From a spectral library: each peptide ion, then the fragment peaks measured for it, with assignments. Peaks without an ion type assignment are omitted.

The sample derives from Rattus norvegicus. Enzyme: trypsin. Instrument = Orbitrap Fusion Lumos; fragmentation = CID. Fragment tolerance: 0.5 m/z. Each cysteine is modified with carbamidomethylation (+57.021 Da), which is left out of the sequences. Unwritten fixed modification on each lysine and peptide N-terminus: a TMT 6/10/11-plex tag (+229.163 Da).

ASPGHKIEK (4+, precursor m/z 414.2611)
340.32	55	b5++
346.31	100	b6+++
371.65	25	y5+++
376.25	17	y1+
384.00	27	b7+++
388.22	8	b2+
427.04	16	b8+++
488.50	80	y4++
505.33	31	y2+
506.35	5	y2+ isotope
518.91	8	b6++
542.26	57	b4+
543.30	11	b4+ isotope
557.01	8	y5++
585.33	5	y6++
618.40	34	y3+
619.38	7	y3+ isotope
Posterior probability: 99%

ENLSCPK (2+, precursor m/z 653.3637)
331.25	10	a1+
359.19	19	b1+
376.27	15	y1+
473.29	100	y2+
558.35	21	a3+
586.28	30	b3+
633.31	22	y3+
644.25	33	parent-H2O++
673.33	22	b4+
720.37	49	y4+
805.36	15	a5+
815.34	12	b5-H2O+
833.35	61	y5+ or b5+
947.47	44	y6+
948.46	14	y6+ isotope
Posterior probability: 99%

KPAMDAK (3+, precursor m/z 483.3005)
294.25	33	b1++
376.22	8	y1+
378.28	13	b3++
431.41	19	y6++
443.81	19	b4++
447.31	56	y2+
448.25	8	y2+ isotope
477.24	11	parent-H2O+++
501.38	100	b5++
536.69	5	b6++
562.31	16	y3+
587.34	17	b1+
588.37	5	b1+ isotope
693.31	11	y4+
861.42	38	y6+
862.47	11	y6+ isotope
Posterior probability: 99%